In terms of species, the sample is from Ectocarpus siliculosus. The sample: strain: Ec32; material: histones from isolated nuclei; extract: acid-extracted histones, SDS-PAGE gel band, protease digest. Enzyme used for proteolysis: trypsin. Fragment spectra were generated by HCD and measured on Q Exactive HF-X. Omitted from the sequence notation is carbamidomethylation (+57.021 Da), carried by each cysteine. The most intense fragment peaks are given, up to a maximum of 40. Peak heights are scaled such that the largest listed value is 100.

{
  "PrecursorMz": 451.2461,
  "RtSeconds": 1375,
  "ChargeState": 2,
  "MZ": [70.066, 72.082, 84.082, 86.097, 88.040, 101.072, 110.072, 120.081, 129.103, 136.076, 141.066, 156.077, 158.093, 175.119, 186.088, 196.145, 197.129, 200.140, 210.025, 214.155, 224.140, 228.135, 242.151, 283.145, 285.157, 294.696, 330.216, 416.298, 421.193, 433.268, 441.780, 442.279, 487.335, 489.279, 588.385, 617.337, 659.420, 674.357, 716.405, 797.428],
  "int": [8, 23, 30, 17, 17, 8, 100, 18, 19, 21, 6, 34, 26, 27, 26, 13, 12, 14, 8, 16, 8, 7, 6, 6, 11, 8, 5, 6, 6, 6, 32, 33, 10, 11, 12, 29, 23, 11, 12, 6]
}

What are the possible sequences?
#1 NAVQSNLR (prob. 0.95)

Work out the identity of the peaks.
617.337 y5
175.119 y1
158.093 a2
186.088 b2
72.082 V immonium
86.097 L/I immonium
716.405 y6
489.279 y4
285.157 b3
101.072 Q immonium

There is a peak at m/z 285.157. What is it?
The annotation at m/z 285.157 is b3, which stands for the first 3 residues (NAV), charge 1+.

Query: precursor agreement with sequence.
Calculated m/z 451.2461 implies an error of -0.1 ppm.